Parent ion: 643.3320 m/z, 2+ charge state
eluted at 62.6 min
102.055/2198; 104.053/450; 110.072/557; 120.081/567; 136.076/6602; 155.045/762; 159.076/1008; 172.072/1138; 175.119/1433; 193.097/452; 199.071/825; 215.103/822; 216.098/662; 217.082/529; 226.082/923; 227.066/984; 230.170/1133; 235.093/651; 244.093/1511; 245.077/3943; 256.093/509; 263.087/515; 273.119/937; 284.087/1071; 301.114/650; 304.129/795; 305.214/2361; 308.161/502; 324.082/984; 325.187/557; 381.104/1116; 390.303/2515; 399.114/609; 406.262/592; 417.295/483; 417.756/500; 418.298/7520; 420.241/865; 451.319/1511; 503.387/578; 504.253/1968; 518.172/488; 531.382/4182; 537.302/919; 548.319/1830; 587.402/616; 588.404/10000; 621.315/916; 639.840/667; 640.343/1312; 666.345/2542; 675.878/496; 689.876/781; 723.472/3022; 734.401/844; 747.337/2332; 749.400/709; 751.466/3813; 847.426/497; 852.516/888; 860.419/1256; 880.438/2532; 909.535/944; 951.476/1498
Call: (tmtpro)-LIGYTGNED
Confidence: very high, 99%
Modifications: a TMTpro tag on the N-terminus
Theoretical neutral mass: 1284.6522 Da
Matched intensity: 58%
Cleavages seen: 7 of 8
Precursor neutral mass: 1284.649 Da
Specificity: one end was not made by the enzyme
Order not shown by the fragments: E8-D9
What each peak is: 102.055 -> imm E; 136.076 -> imm Y; 159.076 -> int TG; 172.072 -> int GN; 216.098 -> int NE-CO; 226.082 -> int NE-H2O; 244.093 -> int NE; 245.077 -> y2-H2O; 263.087 -> y2; 273.119 -> int TGN; 301.114 -> int GNE; 305.214 -> whole tag; 390.303 -> a1; 418.298 -> b1; 503.387 -> a2; 518.172 -> y5-NH3; 531.382 -> b2; 588.404 -> b3; 723.472 -> a4; 751.466 -> b4; 852.516 -> b5; 909.535 -> b6

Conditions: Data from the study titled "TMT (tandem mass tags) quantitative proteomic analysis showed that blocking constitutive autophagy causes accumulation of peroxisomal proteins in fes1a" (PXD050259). The sample was taken from Arabidopsis thaliana. Experimental condition: material: seedlings; medium: MS solid medium. Protease used: trypsin. Measured on Q Exactive HF (HCD).